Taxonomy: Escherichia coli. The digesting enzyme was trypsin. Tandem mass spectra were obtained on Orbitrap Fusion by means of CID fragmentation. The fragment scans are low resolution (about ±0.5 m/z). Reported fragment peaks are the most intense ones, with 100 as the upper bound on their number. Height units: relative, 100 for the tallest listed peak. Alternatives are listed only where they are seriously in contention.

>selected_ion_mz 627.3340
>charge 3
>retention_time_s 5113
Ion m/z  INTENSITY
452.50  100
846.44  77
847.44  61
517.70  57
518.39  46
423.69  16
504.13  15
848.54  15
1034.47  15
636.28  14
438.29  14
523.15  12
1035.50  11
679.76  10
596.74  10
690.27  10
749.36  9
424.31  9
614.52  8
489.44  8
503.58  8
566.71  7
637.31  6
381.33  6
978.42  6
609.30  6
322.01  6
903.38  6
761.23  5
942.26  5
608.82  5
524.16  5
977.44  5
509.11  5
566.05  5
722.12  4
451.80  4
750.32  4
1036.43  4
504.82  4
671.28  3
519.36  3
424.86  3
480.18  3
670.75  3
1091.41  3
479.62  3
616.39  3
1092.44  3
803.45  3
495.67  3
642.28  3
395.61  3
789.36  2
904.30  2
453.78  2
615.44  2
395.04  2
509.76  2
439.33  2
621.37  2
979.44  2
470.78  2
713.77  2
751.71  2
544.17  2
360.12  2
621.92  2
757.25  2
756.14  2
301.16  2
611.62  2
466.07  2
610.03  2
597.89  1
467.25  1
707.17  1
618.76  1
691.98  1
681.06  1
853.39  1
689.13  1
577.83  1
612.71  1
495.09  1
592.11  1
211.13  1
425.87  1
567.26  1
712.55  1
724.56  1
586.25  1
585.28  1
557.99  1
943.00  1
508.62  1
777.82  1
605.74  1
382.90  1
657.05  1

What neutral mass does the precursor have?
1878.980 Da, found by subtracting 1.00728 from the m/z and multiplying the difference by 3.

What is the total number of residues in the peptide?
Number of residues: 14.

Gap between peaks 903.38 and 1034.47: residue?
A difference of 131.09 is observed; it matches methionine (M), residue mass 131.04.

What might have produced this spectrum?
[TMT6plex]-AHFGFNMPILYNAR 0.99

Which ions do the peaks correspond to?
{"423.69": "y7++", "438.29": "b2+", "439.33": "b2+ isotope", "452.50": "b6++", "489.44": "y8++", "517.70": "b7++", "523.15": "y4+", "524.16": "y4+ isotope", "636.28": "y5+", "637.31": "y5+ isotope", "642.28": "b4+", "679.76": "b10++", "749.36": "y6+", "750.32": "y6+ isotope", "789.36": "b5+", "846.44": "y7+", "903.38": "b6+", "904.30": "b6+ isotope", "977.44": "y8+", "1034.47": "b7+", "1035.50": "b7+ isotope"}

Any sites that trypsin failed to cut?
None.

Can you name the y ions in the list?
y4, y5, y6, y7 and y8.

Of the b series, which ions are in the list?
b2, b4, b5, b6, b7 and b10.

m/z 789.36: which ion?
The identity of the m/z 789.36 peak is b5+: the first 5 residues (AHFGF), charge 1+.